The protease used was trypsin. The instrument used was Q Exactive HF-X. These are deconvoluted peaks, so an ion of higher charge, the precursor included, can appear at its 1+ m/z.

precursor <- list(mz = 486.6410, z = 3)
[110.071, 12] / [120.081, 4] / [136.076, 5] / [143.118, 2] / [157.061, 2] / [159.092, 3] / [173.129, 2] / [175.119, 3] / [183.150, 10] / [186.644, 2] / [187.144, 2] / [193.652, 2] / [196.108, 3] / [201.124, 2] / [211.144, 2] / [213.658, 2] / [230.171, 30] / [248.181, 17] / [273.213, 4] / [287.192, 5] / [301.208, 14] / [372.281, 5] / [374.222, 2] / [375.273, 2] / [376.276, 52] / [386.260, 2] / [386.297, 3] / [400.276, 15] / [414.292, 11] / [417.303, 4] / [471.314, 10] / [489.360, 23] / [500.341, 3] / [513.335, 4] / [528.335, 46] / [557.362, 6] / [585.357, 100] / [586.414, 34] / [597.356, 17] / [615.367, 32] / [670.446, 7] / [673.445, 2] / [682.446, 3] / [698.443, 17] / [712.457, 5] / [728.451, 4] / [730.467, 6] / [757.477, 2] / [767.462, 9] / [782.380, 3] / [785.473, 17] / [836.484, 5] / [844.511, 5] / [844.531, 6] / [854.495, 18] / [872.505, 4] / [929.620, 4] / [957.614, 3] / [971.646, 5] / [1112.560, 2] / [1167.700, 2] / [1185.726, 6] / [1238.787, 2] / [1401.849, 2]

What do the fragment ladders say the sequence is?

Precursor m/z = 486.6410, charge = 3+, neutral mass = 1456.901 Da.

The y series is read from the C-terminus and starts from water plus a proton (19.018):
y1 376.276: +357.258 = K(+229.16)
y2 489.360: +113.084 = L/I
y3 586.414: +97.054 = P
y4 673.445: +87.031 = S
y5 730.467: +57.022 = G
MH+ minus the last y ion: 727.44 = an open gap

b ladder as read from the N-terminus, with a proton (1.007) as the base:
b1 287.192: +286.185 = G with the terminal +229.16
b2 400.276: +113.084 = L/I
b3 528.335: +128.059 = Q
b4 615.367: +87.032 = S
b5 728.451: +113.084 = L/I
b6 785.473: +57.022 = G
b7 872.505: +87.032 = S
From the final b ion to the full peptide (MH+, water subtracted): 567.39 = an open gap

[TMT6plex]-GIQSLGSPIK[TMT6plex] matches; calculated mass 1456.902 Da. Caveat: nothing in these steps tells L from I.

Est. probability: 0.99
Peak annotations:
| m/z | ion |
|---|---|
| 376.276 | y1 |
| 489.360 | y2 |
| 586.414 | y3 |
| 673.445 | y4 |
| 730.467 | y5 |
| 287.192 | b1 |
| 400.276 | b2 |
| 528.335 | b3 |
| 615.367 | b4 |
| 728.451 | b5 |
| 785.473 | b6 |
| 872.505 | b7 |
| 712.457 | y5-H2O |
| 597.356 | b4-H2O |
| 767.462 | b6-H2O |
| 854.495 | b7-H2O |
| 372.281 | a2 |
| 500.341 | a3 |
| 757.477 | a6 |
| 844.511 | a7 |
| 173.129 | internal SL-CO |
| 183.150 | internal PI-CO |
| 201.124 | internal SL |
| 211.144 | internal PI |
| 230.171 | tag ion |